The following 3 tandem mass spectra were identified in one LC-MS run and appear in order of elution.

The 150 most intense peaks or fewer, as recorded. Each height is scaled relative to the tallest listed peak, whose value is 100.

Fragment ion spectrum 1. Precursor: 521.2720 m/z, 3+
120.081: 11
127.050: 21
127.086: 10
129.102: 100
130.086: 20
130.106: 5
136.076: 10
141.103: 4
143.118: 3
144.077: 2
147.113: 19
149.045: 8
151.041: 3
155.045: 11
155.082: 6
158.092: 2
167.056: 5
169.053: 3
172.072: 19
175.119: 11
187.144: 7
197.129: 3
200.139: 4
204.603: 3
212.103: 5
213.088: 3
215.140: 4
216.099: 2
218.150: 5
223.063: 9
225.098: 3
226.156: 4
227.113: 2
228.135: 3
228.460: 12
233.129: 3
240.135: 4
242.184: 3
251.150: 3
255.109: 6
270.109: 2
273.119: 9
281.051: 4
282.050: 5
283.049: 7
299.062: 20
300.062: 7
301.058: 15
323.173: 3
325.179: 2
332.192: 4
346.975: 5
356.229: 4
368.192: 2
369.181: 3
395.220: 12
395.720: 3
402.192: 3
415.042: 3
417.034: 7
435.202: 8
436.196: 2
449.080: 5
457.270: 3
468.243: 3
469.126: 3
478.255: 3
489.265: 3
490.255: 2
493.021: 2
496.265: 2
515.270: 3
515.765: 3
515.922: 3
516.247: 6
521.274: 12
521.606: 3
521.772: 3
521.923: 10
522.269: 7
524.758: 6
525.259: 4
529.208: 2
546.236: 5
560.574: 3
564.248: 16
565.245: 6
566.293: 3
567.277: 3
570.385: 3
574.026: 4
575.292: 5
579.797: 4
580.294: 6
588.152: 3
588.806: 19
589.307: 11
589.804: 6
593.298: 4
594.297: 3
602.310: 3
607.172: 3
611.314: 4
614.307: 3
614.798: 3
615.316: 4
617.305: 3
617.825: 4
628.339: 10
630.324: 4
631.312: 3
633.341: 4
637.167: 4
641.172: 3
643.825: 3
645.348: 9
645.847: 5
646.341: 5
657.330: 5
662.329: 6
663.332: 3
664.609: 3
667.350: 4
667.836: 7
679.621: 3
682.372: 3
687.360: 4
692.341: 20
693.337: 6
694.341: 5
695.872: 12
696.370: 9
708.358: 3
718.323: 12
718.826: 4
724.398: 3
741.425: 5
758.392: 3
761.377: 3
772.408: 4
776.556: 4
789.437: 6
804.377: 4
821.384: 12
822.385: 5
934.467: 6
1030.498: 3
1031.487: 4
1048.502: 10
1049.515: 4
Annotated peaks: 147.113 y1 +K, 218.150 y2 +A, 332.192 y3 +N, 435.202 y4 +C, 564.248 y5 +E, 692.341 y6 +K, 821.384 y7 +E, 934.467 y8 +I, 1048.502 y9 +N, 524.758 y9^2, 588.806 y10^2 +K, 645.348 y11^2 +L, 695.872 y12^2 +T, 172.072 b2 +GN, 273.119 b3 +T, 628.339 b6 +LKN, 741.425 b7 +I, 708.358 b13^2, 129.102 y1-H2O, 130.086 y1-NH3, 200.139 y2-H2O, 546.236 y5-H2O, 402.192 y7-H2O^2, 1030.498 y9-H2O, 1031.487 y9-NH3, 516.247 y9-NH3^2, 579.797 y10-H2O^2, 580.294 y10-NH3^2, 687.360 y12-NH3^2, 155.045 b2-NH3, 255.109 b3-H2O, 368.192 b4-H2O, 369.181 b4-NH3, 611.314 b6-NH3, 724.398 b7-NH3, 144.077 a2, 515.270 precursor-H2O^3, 521.274 precursor^3, 356.229 int. LKN, 130.106 y1-H2O M+1, 521.606 precursor^3 M+1, 525.259 y9^2 M+1, 589.307 y10^2 M+1, 589.804 y10^2 M+2, 645.847 y11^2 M+1, 696.370 y12^2 M+1, 822.385 y7 M+1, 1049.515 y9 M+1
Assignment: GNTLKNIEKECNAK (confidence 99%)

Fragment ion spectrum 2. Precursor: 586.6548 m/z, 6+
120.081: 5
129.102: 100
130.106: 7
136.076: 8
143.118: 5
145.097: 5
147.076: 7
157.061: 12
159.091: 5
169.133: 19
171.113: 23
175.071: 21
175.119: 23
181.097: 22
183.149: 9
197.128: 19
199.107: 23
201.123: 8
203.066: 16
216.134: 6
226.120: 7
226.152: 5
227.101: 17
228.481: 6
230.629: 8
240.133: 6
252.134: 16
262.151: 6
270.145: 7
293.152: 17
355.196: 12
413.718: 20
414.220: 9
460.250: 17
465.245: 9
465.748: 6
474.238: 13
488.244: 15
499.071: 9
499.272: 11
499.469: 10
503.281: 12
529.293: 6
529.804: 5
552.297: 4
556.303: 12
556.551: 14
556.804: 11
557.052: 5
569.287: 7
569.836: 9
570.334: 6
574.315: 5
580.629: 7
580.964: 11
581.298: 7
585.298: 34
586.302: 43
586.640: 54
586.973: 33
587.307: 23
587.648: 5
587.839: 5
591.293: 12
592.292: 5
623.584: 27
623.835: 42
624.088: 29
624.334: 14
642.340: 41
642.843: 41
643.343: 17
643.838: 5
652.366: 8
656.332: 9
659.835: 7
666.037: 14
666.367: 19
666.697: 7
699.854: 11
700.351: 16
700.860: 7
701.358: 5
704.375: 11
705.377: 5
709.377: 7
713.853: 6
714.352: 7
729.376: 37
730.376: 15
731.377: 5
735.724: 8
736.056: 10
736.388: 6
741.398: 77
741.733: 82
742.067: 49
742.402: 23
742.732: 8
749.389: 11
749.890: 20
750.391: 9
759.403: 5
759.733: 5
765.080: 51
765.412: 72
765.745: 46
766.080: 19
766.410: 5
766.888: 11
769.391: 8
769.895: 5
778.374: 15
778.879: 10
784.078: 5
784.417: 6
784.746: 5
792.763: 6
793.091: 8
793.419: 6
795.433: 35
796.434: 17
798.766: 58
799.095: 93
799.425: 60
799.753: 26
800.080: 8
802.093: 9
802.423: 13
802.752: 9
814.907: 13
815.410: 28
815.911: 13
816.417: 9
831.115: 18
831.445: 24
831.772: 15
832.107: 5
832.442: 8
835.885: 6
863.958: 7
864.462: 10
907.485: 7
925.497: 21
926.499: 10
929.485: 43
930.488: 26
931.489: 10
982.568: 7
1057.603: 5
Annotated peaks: 175.119 y1 +R, 262.151 y2 +S, 460.250 y4 +PT, 230.629 y4^2, 982.568 y9, 569.836 y10^2 +R, 863.958 y16^2, 666.037 y18^3 +LR, 741.398 y20^3 +PE, 765.080 y21^3 +A, 798.766 y22^3 +T, 831.115 y23^3 +P, 175.071 b2 +SS, 503.281 b5 +VKT, 729.376 b7 +PE, 413.718 b8^2 +P, 925.497 b9 +V, 157.061 b2-H2O, 907.485 b9-H2O, 147.076 a2, 252.134 int. PTA-H2O, 270.145 int. PTA, 414.220 b8^2 M+1, 570.334 y10^2 M+1, 666.367 y18^3 M+1, 666.697 y18^3 M+2, 730.376 b7 M+1, 731.377 b7 M+2, 741.733 y20^3 M+1, 742.067 y20^3 M+2, 742.402 y20^3 M+3, 765.412 y21^3 M+1, 765.745 y21^3 M+2, 766.080 y21^3 M+3, 799.095 y22^3 M+1, 799.425 y22^3 M+2, 799.753 y22^3 M+3, 831.445 y23^3 M+1, 831.772 y23^3 M+2, 832.107 y23^3 M+3, 864.462 y16^2 M+1, 926.499 b9 M+1
Assignment: SSVKTPEPVVPTAPELRPSTSTDRPVTPKPTSR (confidence 99%)
Probable co-eluting peptide: KMVDPEKPQLGMIDR (3+, m/z 586.31): 474.238 b4, 591.293 y5, 704.375 y6, 929.485 y8

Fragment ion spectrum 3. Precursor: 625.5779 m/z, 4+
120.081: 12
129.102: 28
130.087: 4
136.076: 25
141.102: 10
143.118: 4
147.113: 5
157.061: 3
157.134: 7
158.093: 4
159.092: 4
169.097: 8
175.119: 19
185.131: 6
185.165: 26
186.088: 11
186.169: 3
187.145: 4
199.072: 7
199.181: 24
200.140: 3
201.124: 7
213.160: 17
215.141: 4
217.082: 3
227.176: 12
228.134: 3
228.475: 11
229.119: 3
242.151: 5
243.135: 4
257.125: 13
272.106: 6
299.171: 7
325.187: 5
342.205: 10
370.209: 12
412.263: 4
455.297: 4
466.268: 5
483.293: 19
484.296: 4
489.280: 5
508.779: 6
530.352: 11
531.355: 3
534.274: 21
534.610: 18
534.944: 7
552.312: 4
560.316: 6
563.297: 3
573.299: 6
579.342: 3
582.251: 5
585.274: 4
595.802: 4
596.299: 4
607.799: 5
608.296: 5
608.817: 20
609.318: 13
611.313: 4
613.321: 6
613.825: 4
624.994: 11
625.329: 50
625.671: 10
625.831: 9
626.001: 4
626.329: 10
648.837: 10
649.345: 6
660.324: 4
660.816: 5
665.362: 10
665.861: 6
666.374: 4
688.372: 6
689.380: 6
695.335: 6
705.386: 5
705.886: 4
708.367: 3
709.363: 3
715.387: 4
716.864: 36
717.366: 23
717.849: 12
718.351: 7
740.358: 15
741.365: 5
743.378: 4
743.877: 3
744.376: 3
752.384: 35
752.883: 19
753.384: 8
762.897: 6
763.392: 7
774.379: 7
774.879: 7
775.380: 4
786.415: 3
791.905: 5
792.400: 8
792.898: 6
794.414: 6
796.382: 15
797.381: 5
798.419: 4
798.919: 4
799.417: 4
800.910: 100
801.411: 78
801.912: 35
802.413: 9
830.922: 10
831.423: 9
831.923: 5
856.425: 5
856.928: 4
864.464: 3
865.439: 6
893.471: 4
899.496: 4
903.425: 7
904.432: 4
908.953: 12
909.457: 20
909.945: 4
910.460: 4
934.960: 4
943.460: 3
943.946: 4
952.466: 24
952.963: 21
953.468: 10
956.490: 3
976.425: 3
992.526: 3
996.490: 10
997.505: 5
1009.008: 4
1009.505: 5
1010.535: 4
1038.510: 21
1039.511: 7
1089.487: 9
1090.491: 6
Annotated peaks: 175.119 y1 +R, 530.352 y4 +KAR, 508.779 y8^2, 573.299 y9^2 +E, 608.817 y10^2 +A, 665.362 y11^2 +L, 716.864 y12^2 +C, 752.384 y13^2 +A, 800.910 y14^2 +P, 534.274 y14^3, 865.439 y15^2 +E, 908.953 y16^2 +S, 952.466 y17^2 +S, 1009.008 y18^2 +L, 227.176 b2 +II, 483.293 b5 +ANA, 899.496 b9, 158.093 y1-NH3, 743.378 y13-H2O^2, 791.905 y14-H2O^2, 792.400 y14-NH3^2, 856.425 y15-H2O^2, 943.460 y17-H2O^2, 943.946 y17-NH3^2, 466.268 b5-NH3, 199.181 a2, 455.297 a5, 141.102 int. PA-CO, 157.134 int. IA-CO, 169.097 int. PA, 185.131 int. IA, 186.088 int. AN, 199.072 int. SE-H2O, 200.140 int. KA, 201.124 int. LS, 215.141 int. EI-CO, 217.082 int. SE, 243.135 int. EI, 257.125 int. ANA, 272.106 int. PAC, 299.171 int. IAN, 370.209 int. IANA, 585.274 int. PACLAE, 484.296 b5 M+1, 531.355 y4 M+1, 534.610 y14^3 M+1, 534.944 y14^3 M+2, 609.318 y10^2 M+1, 665.861 y11^2 M+1, 717.366 y12^2 M+1, 743.877 y13-H2O^2 M+1, 744.376 y13-H2O^2 M+2, 752.883 y13^2 M+1, 753.384 y13^2 M+2, 792.898 y14-NH3^2 M+1, 801.411 y14^2 M+1, 801.912 y14^2 M+2, 802.413 y14^2 M+3, 856.928 y15-H2O^2 M+1, 909.457 y16^2 M+1, 952.963 y17^2 M+1, 953.468 y17^2 M+2, 1009.505 y18^2 M+1
Assignment: IIANALSSEPACLAEIEEDKARR (confidence 99%)

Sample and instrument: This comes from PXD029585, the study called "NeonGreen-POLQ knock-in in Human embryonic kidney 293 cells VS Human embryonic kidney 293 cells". Sampled organism(s): Homo sapiens. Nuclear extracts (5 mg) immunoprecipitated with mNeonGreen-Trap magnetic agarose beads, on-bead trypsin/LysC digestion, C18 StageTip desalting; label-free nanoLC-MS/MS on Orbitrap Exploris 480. The sample: strain: HEK-293T; material: nuclear extract; extract: mNeonGreen-Trap immunoprecipitation. Digestion protease: trypsin. Recorded with HCD fragmentation (instrument: Orbitrap Exploris 480).